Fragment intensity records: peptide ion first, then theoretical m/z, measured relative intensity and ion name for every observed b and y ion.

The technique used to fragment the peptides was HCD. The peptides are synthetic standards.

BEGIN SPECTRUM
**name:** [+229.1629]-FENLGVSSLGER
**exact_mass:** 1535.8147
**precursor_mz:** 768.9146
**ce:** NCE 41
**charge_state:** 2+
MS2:
    1233.668 ... 2 <b10>
    1176.646 ... 2 <b9>
    1160.591 ... 18 <y11>
    1063.562 ... 8 <b8>
    1031.548 ... 27 <y10>
    976.530 ... 14 <b7>
    917.505 ... 17 <y9>
    889.498 ... 24 <b6>
    804.421 ... 29 <y8>
    790.430 ... 97 <b5>
    747.400 ... 8 <y7>
    733.408 ... 35 <b4>
    648.331 ... 16 <y6>
    620.324 ... 86 <b3>
    561.299 ... 12 <y5>
    506.281 ... 55 <b2>
    474.267 ... 15 <y4>
    377.239 ... 47 <b1>
    361.183 ... 13 <y3>
    304.162 ... 6 <y2>
    175.119 ... 100 <y1>
END SPECTRUM

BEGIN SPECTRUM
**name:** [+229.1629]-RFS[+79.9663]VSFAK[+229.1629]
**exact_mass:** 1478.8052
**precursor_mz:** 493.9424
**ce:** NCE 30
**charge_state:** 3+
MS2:
    780.482 ... 17 <y5>
    681.413 ... 51 <y4>
    594.381 ... 81 <y3>
    552.776 ... 11 <b7^2+>
    517.257 ... 6 <b6^2+>
    447.313 ... 100 <y2>
    443.723 ... 29 <b5^2+>
    400.207 ... 3 <b4^2+>
    376.276 ... 47 <y1>
    350.673 ... 45 <b3^2+>
    341.210 ... 3 <y4^2+>
    297.694 ... 8 <y3^2+>
    267.173 ... 8 <b2^2+>
    193.639 ... 9 <b1^2+>
END SPECTRUM

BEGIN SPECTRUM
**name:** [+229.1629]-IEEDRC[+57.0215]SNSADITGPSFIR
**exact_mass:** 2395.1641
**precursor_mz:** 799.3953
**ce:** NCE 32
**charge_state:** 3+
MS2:
    1524.711 ... 1 <y14>
    1364.680 ... 1 <y13>
    1163.605 ... 3 <y11>
    1111.533 ... 9 <b18^2+>
    1076.573 ... 4 <y10>
    1054.991 ... 5 <b17^2+>
    1027.466 ... 8 <y18^2+>
    1005.536 ... 7 <y9>
    981.457 ... 9 <b16^2+>
    962.945 ... 4 <y17^2+>
    898.423 ... 13 <y16^2+>
    890.509 ... 34 <y8>
    889.415 ... 12 <b14^2+>
    860.904 ... 10 <b13^2+>
    840.910 ... 27 <y15^2+>
    810.380 ... 12 <b12^2+>
    777.425 ... 24 <y7>
    753.838 ... 100 <b11^2+>
    716.366 ... 18 <b4>
    696.325 ... 6 <b10^2+>
    676.378 ... 14 <y6>
    660.806 ... 6 <b9^2+>
    619.356 ... 7 <y5>
    617.290 ... 4 <b8^2+>
    601.339 ... 12 <b3>
    560.269 ... 2 <b7^2+>
    516.753 ... 3 <b6^2+>
    472.297 ... 8 <b2>
    436.737 ... 10 <b5^2+>
    343.254 ... 8 <b1>
    288.203 ... 2 <y2>
    175.119 ... 24 <y1>
END SPECTRUM

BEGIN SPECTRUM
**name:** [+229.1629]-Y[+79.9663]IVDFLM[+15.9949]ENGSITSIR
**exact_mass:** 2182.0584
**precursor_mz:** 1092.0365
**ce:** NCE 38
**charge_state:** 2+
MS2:
    1383.694 ... 3 <y12>
    1060.532 ... 100 <b6>
    976.506 ... 13 <y9>
    947.448 ... 23 <b5>
    847.463 ... 17 <y8>
    800.379 ... 71 <b4>
    733.420 ... 22 <y7>
    685.352 ... 24 <b3>
    676.399 ... 5 <y6>
    589.367 ... 6 <y5>
    586.284 ... 29 <b2>
    476.283 ... 10 <y4>
    473.200 ... 54 <b1>
    375.235 ... 10 <y3>
    288.203 ... 7 <y2>
    175.119 ... 35 <y1>
END SPECTRUM

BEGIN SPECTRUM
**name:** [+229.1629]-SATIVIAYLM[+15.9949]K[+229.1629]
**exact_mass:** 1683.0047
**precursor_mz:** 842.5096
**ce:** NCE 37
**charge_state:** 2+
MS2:
    1308.744 ... 1 <b10>
    1195.732 ... 2 <y8>
    1161.708 ... 13 <b9>
    1082.648 ... 5 <y7>
    1048.624 ... 27 <b8>
    983.580 ... 4 <y6>
    885.561 ... 58 <b7>
    870.496 ... 8 <y5>
    814.524 ... 58 <b6>
    799.459 ... 11 <y4>
    701.440 ... 100 <b5>
    636.395 ... 6 <y3>
    602.371 ... 80 <b4>
    489.287 ... 72 <b3>
    388.239 ... 26 <b2>
    376.276 ... 57 <y1>
    317.202 ... 28 <b1>
END SPECTRUM

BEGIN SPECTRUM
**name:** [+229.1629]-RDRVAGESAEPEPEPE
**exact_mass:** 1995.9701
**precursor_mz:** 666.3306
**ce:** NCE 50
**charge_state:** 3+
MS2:
    699.370 ... 2 <b11^2+>
    650.844 ... 8 <b10^2+>
    586.323 ... 5 <b9^2+>
    550.804 ... 5 <b8^2+>
    507.288 ... 6 <b7^2+>
    501.298 ... 5 <b2>
    442.767 ... 2 <b6^2+>
    386.271 ... 4 <b1>
    329.203 ... 2 <b3^2+>
    245.113 ... 100 <y2>
    148.060 ... 6 <y1>
END SPECTRUM

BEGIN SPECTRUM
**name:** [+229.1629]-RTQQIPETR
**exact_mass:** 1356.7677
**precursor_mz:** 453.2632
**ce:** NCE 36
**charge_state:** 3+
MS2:
    856.520 ... 6 <b5>
    743.436 ... 16 <b4>
    615.346 ... 15 <y5>
    592.335 ... 5 <b8^2+>
    541.811 ... 51 <b7^2+>
    502.262 ... 99 <y4>
    487.319 ... 10 <b2>
    477.290 ... 13 <b6^2+>
    428.764 ... 29 <b5^2+>
    405.209 ... 11 <y3>
    372.222 ... 48 <b4^2+>
    308.192 ... 14 <b3^2+>
    276.167 ... 100 <y2>
    251.635 ... 19 <y4^2+>
    244.163 ... 5 <b2^2+>
    193.639 ... 6 <b1^2+>
    175.119 ... 71 <y1>
END SPECTRUM

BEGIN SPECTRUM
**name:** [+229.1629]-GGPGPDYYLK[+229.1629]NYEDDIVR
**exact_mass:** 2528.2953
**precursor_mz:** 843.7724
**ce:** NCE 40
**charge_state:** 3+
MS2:
    1656.879 ... 3 <y11>
    1493.816 ... 5 <y10>
    1380.732 ... 7 <y9>
    1178.099 ... 6 <b17^2+>
    1149.578 ... 10 <b9>
    1128.565 ... 1 <b16^2+>
    1122.063 ... 2 <y17^2+>
    1093.552 ... 5 <y16^2+>
    1072.023 ... 27 <b15^2+>
    1045.026 ... 3 <y15^2+>
    1036.494 ... 23 <b8>
    1023.474 ... 20 <y8>
    1016.515 ... 3 <y14^2+>
    1014.509 ... 9 <b14^2+>
    956.996 ... 3 <b13^2+>
    910.475 ... 21 <y12^2+>
    909.431 ... 13 <y7>
    892.475 ... 4 <b12^2+>
    873.430 ... 26 <b7>
    828.943 ... 3 <y11^2+>
    810.943 ... 10 <b11^2+>
    753.922 ... 11 <b10^2+>
    747.412 ... 7 <y10^2+>
    746.368 ... 8 <y6>
    710.367 ... 100 <b6>
    690.870 ... 5 <y9^2+>
    617.325 ... 16 <y5>
    502.298 ... 66 <y4>
    498.287 ... 33 <b4>
    441.266 ... 5 <b3>
    387.271 ... 84 <y3>
    344.213 ... 41 <b2>
    287.192 ... 26 <b1>
    274.187 ... 10 <y2>
    175.119 ... 83 <y1>
END SPECTRUM

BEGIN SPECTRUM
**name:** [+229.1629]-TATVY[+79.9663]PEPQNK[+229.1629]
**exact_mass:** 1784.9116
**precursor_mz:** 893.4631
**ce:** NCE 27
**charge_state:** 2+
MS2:
    1455.708 ... 3 <y10>
    1410.650 ... 5 <b10>
    1384.671 ... 11 <y9>
    1296.607 ... 4 <b9>
    1283.623 ... 9 <y8>
    1184.555 ... 21 <y7>
    1071.496 ... 23 <b7>
    941.525 ... 61 <y6>
    844.473 ... 100 <y5>
    715.430 ... 65 <y4>
    618.377 ... 2 <y3>
    602.371 ... 44 <b4>
    592.781 ... 4 <y7^2+>
    503.303 ... 38 <b3>
    490.319 ... 21 <y2>
    402.255 ... 51 <b2>
    376.276 ... 29 <y1>
    331.218 ... 28 <b1>
END SPECTRUM

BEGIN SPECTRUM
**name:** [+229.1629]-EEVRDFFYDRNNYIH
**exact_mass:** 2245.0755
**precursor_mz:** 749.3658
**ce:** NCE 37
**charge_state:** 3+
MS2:
    1430.679 ... 2 <b9>
    1388.638 ... 4 <y10>
    1241.570 ... 2 <y9>
    1094.501 ... 2 <y8>
    1046.010 ... 9 <b14^2+>
    989.468 ... 7 <b13^2+>
    944.442 ... 2 <y14^2+>
    931.438 ... 1 <y7>
    907.937 ... 4 <b12^2+>
    879.921 ... 8 <y13^2+>
    858.452 ... 3 <b5>
    850.915 ... 2 <b11^2+>
    816.411 ... 10 <y6>
    793.894 ... 3 <b10^2+>
    715.843 ... 26 <b9^2+>
    694.823 ... 1 <y10^2+>
    660.310 ... 11 <y5>
    658.330 ... 5 <b8^2+>
    587.324 ... 5 <b3>
    576.798 ... 5 <b7^2+>
    546.267 ... 1 <y4>
    503.264 ... 3 <b6^2+>
    488.255 ... 20 <b2>
    432.224 ... 2 <y3>
    429.730 ... 22 <b5^2+>
    408.709 ... 2 <y6^2+>
    372.216 ... 7 <b4^2+>
    359.213 ... 9 <b1>
    269.161 ... 9 <y2>
    156.077 ... 100 <y1>
END SPECTRUM

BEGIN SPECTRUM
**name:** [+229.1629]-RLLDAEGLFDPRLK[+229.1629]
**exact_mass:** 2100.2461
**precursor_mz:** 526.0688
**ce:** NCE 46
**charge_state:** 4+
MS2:
    1097.652 ... 1 <b8>
    984.568 ... 5 <b7>
    927.546 ... 2 <b6>
    727.466 ... 5 <b4>
    680.377 ... 3 <b10^2+>
    549.329 ... 4 <b8^2+>
    499.355 ... 1 <b2>
    492.787 ... 15 <b7^2+>
    489.360 ... 13 <y2>
    464.277 ... 7 <b6^2+>
    399.755 ... 2 <b5^2+>
    386.271 ... 3 <b1>
    376.276 ... 11 <y1>
    371.760 ... 100 <y4^2+>
    364.237 ... 25 <b4^2+>
    323.234 ... 3 <y3^2+>
    306.723 ... 1 <b3^2+>
    193.639 ... 2 <b1^2+>
END SPECTRUM

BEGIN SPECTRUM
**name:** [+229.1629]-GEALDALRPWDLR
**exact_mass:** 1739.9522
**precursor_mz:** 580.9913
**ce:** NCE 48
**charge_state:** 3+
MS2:
    899.504 ... 2 <b7>
    786.419 ... 12 <b6>
    727.385 ... 3 <b11^2+>
    715.382 ... 38 <b5>
    686.362 ... 12 <y5>
    600.355 ... 9 <b4>
    589.309 ... 3 <y4>
    528.306 ... 2 <b8^2+>
    487.271 ... 26 <b3>
    416.234 ... 20 <b2>
    403.230 ... 2 <y3>
    343.685 ... 2 <y5^2+>
    288.203 ... 100 <y2>
    287.192 ... 5 <b1>
    175.119 ... 50 <y1>
END SPECTRUM

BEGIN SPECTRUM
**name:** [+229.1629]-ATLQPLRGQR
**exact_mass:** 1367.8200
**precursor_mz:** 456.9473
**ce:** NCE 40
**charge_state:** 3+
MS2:
    967.580 ... 1 <y8>
    854.495 ... 3 <y7>
    853.534 ... 2 <b6>
    726.437 ... 10 <y6>
    643.398 ... 24 <b4>
    597.861 ... 5 <b9^2+>
    534.817 ... 10 <y9^2+>
    533.832 ... 1 <b8^2+>
    515.339 ... 55 <b3>
    505.321 ... 2 <b7^2+>
    484.293 ... 4 <y8^2+>
    427.751 ... 3 <y7^2+>
    402.255 ... 100 <b2>
    363.722 ... 10 <y6^2+>
    360.199 ... 25 <y3>
    303.178 ... 3 <y2>
    301.207 ... 26 <b1>
    258.654 ... 2 <y4^2+>
    175.119 ... 73 <y1>
END SPECTRUM